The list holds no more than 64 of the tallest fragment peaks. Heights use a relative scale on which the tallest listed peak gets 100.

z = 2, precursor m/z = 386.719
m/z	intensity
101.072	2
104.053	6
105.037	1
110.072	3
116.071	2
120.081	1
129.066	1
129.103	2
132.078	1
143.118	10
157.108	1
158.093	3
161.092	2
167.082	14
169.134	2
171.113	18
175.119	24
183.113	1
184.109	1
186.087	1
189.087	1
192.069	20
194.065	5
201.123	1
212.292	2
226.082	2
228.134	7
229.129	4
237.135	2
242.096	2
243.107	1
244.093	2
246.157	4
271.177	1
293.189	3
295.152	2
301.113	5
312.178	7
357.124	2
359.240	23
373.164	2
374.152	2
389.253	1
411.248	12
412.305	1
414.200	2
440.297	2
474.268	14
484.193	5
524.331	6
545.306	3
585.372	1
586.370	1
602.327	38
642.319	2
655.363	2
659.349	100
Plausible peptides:
1) LGGADIAR, 99%
Chemical formula: C32H57N11O11
Monoisotopic mass: 771.4239 Da
Intensity explained: 69%
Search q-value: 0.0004
From protein: Small ribosomal subunit protein uS3 (rpsC, P21465)
Taxon: Bacillus subtilis
Precursor neutral mass: 771.423 Da
Order taken from the database: none
Annotated peaks:
101.07 → int. GA-CO
129.07 → int. GA
143.12 → a2
157.11 → y1-H2O
158.09 → y1-NH3
171.11 → b2
175.12 → y1
186.09 → int. GGA
228.13 → b3
229.13 → y2-NH3
244.09 → int. GAD
246.16 → y2
301.11 → int. GGAD
359.24 → y3
414.20 → b5
474.27 → y4
545.31 → y5
602.33 → y6
642.32 → y7-NH3
659.35 → y7

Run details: organism=Bacillus subtilis subsp. subtilis str. 168. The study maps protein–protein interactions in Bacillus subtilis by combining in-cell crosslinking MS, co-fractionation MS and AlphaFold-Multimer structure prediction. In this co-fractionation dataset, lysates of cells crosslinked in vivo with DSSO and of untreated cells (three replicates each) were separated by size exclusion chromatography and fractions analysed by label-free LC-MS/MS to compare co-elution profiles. Experimental condition: strain: 168. Peptides were produced with trypsin as the protease. Which instrument? Q Exactive.